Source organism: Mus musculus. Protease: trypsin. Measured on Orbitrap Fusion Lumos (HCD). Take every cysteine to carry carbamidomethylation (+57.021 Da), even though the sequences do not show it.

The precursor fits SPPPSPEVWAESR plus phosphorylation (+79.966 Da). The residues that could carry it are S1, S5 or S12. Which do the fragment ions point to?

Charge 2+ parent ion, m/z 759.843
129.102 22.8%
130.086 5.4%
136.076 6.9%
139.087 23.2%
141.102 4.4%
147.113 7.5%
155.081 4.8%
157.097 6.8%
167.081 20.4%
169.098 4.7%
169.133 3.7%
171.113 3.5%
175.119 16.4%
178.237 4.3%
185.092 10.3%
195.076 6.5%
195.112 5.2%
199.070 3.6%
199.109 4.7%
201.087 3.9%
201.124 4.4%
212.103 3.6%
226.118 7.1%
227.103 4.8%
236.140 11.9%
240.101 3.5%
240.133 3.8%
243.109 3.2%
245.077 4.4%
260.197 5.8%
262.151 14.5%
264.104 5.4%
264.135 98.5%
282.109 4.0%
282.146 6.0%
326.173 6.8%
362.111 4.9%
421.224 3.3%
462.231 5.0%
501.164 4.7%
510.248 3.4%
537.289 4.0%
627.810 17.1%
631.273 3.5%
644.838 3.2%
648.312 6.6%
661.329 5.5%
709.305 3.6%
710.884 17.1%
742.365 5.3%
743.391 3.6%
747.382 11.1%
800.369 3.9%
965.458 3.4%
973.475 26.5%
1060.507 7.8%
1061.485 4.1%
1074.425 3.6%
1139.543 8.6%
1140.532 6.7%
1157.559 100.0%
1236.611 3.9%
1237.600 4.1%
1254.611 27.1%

A modification at S1 accounts for y11²⁺ at 627.810, y10 at 1157.559 and y11 at 1254.611, whereas one at S5 does not. What is seen for y8 at 973.475, y10 at 1157.559 and y11 at 1254.611 fits S1 and does not fit S12. S1 carries the modification: S(ph)PPPSPEVWAESR.

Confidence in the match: 90%
Fragment annotation: 157.097: int. PS-CO, 167.081: b2-H3PO4, 175.119: y1, 185.092: int. PS, 195.112: int. PP, 199.109: int. PE-CO, 201.087: int. AE, 227.103: int. PE, 262.151: y2, 264.135: b3-H3PO4, 282.146: int. PPS, 326.173: int. PEV, 362.111: b3, 462.231: y4, 627.810: y11²⁺, 648.312: y5, 747.382: y6, 973.475: y8, 1060.507: y9, 1139.543: y10-H2O, 1140.532: y10-NH3, 1157.559: y10, 1236.611: y11-H2O, 1254.611: y11